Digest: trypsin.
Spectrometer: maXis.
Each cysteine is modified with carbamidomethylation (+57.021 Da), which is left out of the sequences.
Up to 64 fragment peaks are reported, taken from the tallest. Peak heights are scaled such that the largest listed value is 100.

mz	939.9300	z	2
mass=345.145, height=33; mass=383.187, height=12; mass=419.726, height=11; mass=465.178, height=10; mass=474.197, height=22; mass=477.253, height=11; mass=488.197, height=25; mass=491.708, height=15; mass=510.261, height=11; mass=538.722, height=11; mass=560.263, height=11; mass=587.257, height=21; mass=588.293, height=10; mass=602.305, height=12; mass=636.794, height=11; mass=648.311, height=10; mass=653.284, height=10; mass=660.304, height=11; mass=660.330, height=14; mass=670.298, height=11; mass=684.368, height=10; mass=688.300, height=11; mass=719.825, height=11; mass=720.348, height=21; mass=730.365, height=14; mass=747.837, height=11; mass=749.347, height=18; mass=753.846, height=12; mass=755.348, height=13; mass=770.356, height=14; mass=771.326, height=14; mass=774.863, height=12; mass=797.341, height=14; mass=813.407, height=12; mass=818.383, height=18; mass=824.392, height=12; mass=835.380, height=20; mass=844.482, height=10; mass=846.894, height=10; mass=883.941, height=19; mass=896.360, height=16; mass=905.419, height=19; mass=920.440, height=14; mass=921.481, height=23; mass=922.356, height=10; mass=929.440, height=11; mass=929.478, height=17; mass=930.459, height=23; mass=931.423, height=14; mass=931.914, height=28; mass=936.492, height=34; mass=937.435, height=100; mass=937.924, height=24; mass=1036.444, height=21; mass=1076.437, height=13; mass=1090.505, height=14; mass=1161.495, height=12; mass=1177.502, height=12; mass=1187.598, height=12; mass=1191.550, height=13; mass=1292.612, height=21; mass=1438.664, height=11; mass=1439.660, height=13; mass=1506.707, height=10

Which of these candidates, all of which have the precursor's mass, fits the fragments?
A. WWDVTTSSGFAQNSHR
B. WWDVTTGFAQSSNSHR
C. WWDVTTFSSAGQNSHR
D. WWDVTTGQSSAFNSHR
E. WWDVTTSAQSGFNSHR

D = WWDVTTGQSSAFNSHR. Looking at matched b and y ions, we get 9 for A, 9 for B, 9 for C, 12 for D and 10 for E.

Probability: 0.99
Peak identities: y5 = 660.330, y7 = 818.383, y8 = 905.419, y10 = 1090.505, y11 = 1191.550, y12 = 1292.612, y14 = 1506.707, y14++ = 753.846, y15++ = 846.894, b3 = 488.197, b4 = 587.257, b5 = 688.300, b5-H2O = 670.298, prec-NH3++ = 931.423